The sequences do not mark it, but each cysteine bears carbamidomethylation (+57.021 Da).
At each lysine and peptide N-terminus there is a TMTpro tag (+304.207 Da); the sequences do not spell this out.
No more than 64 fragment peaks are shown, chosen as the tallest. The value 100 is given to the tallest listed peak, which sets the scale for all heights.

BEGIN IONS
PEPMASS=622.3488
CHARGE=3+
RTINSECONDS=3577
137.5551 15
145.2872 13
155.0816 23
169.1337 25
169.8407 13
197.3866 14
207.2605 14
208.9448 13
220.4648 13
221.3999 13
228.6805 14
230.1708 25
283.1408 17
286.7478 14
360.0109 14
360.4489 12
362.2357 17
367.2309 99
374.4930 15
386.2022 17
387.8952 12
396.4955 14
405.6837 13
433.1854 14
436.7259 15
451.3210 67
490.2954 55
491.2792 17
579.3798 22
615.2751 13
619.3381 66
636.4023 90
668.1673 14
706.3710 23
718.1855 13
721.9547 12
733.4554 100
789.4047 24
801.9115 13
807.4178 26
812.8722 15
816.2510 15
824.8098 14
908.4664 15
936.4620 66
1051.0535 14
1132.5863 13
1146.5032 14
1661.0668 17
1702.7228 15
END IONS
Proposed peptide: GQESTEPVPGQK
How sure: very high, 99%
Formula: C68[13C]14H135N17[15N]4O27
Calculated mass: 1864.0187 Da
Mass error: +3.1 ppm
Matched intensity: 59%
Bonds covered: 10 of 11
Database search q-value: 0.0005
Protein: Translation initiation factor eIF2B subunit gamma (Eif2b3, P70541)
Species: Rattus norvegicus
Stretches of unproven order: P7-V8
Fragment assignments: 155.0816 is internal-PG; 283.1408 is internal-PGQ; 362.2357 is b(1); 367.2309 is y(4)^2; 451.3210 is y(1); 490.2954 is b(2); 579.3798 is y(2); 619.3381 is b(3); 636.4023 is y(3); 706.3710 is b(4); 733.4554 is y(4); 789.4047 is b(5)-18; 807.4178 is b(5); 908.4664 is a(6); 936.4620 is b(6); 1132.5863 is b(8)

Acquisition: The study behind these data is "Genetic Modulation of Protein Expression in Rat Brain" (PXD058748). Taxonomy: Rattus norvegicus. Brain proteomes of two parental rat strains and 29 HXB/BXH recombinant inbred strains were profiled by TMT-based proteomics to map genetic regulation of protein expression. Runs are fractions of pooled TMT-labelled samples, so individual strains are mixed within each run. Sample conditions: material: whole brain. Enzymatic digestion was performed using trypsin. Run on Orbitrap Fusion, fragmented with HCD.